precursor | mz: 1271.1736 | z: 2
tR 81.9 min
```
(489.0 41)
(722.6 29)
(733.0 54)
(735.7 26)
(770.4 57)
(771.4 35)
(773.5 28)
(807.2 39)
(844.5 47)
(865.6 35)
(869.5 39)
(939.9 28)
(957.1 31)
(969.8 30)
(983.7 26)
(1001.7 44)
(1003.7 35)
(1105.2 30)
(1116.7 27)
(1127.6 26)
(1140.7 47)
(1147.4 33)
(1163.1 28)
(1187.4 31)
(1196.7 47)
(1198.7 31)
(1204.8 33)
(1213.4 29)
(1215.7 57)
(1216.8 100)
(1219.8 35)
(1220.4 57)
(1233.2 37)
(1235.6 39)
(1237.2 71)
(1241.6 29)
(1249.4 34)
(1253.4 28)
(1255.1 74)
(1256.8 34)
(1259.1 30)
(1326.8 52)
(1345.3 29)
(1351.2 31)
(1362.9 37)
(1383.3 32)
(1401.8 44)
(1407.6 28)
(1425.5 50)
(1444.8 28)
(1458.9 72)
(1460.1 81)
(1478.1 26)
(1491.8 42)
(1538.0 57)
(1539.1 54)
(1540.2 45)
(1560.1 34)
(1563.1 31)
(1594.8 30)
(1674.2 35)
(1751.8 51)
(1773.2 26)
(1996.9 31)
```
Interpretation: (+26.02)-AMLEDIAVLTGGEVITEDLGLDLK (confidence 0.40)
Precursor neutral mass: 2540.333 Da
Ion assignments: b(7) at 770.4 | b(7) M+1 at 771.4 | y(7) at 773.5 | b(8) at 869.5 | y(9) at 1003.7 | y(10) at 1116.7 | b(11) at 1140.7 | y(11) at 1215.7 | b(13) at 1326.8 | y(13) at 1401.8 | y(14) at 1458.9 | y(15) at 1560.1 | b(19) at 1996.9

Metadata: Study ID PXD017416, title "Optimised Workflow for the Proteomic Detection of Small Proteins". This one is from Bacillus subtilis subsp. subtilis str. 168. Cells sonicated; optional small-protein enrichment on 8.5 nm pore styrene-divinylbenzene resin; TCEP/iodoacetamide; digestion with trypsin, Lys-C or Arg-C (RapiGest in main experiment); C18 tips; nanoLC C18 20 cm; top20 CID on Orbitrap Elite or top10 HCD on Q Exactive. The sample: strain: 168 trp+; material: cells (intracellular proteins); extract: Lys-C digest; method: LTQ Orbitrap Elite, CID. The proteins had been digested by trypsin. These are CID spectra. Fragment masses are of low resolution, good to about 0.5 m/z.